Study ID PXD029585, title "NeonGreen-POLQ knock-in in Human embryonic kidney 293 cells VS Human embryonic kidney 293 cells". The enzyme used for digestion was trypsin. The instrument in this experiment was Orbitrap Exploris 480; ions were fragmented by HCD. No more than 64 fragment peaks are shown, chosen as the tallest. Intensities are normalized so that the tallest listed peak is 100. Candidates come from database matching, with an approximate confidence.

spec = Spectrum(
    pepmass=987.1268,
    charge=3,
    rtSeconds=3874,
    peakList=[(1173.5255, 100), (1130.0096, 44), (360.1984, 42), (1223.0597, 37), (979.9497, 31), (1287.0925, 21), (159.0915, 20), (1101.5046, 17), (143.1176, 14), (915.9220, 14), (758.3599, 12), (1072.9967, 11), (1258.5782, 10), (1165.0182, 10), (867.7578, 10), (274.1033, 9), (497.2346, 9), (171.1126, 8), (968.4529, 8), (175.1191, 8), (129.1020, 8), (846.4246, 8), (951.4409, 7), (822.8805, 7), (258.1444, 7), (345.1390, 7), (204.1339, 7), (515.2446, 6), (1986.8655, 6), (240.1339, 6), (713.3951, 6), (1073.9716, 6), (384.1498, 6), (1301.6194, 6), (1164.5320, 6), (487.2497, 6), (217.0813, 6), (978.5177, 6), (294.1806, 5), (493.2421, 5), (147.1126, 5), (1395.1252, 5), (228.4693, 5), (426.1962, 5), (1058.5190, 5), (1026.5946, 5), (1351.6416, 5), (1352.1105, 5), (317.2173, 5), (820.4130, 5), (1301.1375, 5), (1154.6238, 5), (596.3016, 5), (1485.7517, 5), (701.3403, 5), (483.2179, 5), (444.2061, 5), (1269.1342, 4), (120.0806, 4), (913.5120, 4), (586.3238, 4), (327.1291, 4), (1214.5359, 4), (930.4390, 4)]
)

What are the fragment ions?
{"a2": 143.12, "immonium W": 159.09, "b2": 171.11, "y1": 175.12, "int(SE)": 217.08, "b3-H2O": 240.13, "b3": 258.14, "int(SEG)": 274.10, "int(SEGA)": 345.14, "y3": 360.20, "b5-H2O": 426.20, "b5": 444.21, "a6": 487.25, "y9^2": 493.24, "b6-H2O": 497.23, "b6": 515.24, "b7-H2O": 596.30, "b8": 701.34, "b9": 758.36, "y15^2": 822.88, "y16^2": 915.92, "y17^2": 951.44, "y9-NH3": 968.45, "y18^2": 979.95, "y19^2": 1073.00, "y20^2": 1101.50, "y21^2": 1130.01, "y22-NH3^2": 1165.02, "y22^2": 1173.53, "y23-NH3^2": 1214.54, "y23^2": 1223.06, "y24^2": 1258.58, "y25^2": 1287.09, "y27^2": 1395.13}

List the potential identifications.
1. GLSEGAVSGGWGAWENSTEVPREAGDGQR (very strong, 99%)

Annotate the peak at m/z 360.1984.
The ion at m/z 360.1984 is y3, corresponding to the last 3 residues (GQR), charge 1+.

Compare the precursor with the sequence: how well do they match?
Expected m/z 987.1237; deviation +3.2 ppm.

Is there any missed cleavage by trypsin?
1 (after R22).

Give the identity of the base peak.
The annotation at m/z 1173.5255 is y22^2, which stands for the last 22 residues (SGGWGAWENSTEVPREAGDGQR), charge 2+.